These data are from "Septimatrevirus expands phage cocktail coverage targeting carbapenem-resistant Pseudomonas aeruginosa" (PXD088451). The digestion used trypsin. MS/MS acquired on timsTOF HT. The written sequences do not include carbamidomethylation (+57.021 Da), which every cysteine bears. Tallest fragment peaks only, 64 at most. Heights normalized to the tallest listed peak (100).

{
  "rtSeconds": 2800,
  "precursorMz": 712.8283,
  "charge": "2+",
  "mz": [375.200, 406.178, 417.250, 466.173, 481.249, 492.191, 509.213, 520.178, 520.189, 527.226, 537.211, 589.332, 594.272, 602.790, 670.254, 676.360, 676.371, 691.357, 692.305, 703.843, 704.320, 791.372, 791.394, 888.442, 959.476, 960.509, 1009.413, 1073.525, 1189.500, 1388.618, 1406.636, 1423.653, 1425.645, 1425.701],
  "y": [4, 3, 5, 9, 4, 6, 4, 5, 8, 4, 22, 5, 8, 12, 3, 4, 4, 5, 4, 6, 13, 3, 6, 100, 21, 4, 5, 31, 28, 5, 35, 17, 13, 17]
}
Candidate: GYMNAPDSATIER
Confidence in the match: confident
Mods: none; Calculated mass: 1423.6402 Da; Mass error: +1.3 ppm; Matched intensity: 58%; Cleavages seen: 8 of 12; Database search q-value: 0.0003
Ion assignments:
888.442 y8
1073.525 y10
537.211 b5
959.476 y9
704.320 parent-NH3 2+
602.790 y11 2+
466.173 b4
594.272 y11-NH3 2+
520.189 b5-NH3
791.394 y7
589.332 y5
417.250 y3
676.360 y6